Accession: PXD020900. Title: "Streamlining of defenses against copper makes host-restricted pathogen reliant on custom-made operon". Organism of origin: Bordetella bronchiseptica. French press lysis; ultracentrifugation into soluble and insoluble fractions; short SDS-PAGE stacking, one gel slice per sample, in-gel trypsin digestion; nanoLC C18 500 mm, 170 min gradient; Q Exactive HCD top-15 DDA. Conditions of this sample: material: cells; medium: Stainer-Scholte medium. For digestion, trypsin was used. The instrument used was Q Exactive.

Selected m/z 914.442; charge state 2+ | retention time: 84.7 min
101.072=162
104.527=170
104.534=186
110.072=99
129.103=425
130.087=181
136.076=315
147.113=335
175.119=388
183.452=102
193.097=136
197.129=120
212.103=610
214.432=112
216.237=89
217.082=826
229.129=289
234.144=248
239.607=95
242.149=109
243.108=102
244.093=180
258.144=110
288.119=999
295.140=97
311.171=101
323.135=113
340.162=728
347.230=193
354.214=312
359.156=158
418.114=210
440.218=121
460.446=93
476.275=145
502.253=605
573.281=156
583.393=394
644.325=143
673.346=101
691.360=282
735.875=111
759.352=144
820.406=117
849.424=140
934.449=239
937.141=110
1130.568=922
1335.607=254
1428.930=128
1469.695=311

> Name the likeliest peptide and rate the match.
TDAAPNQPVNESQELSK
Assignment confidence: almost certain, 99%

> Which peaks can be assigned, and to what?
101.072: immonium Q | 129.103: y1-H2O | 130.087: y1-NH3 | 147.113: y1 | 197.129: int(PV) | 212.103: int(PN) | 217.082: b2 | 234.144: y2 | 243.108: int(NQ) | 244.093: int(NE) | 288.119: b3 | 311.171: int(PVN) | 340.162: int(PNQ) | 347.230: y3 | 359.156: b4 | 476.275: y4 | 673.346: y6-H2O | 691.360: y6 | 820.406: y7 | 934.449: y8 | 1130.568: y10

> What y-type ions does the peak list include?
y1, y2, y3, y4, y6, y7, y8 and y10.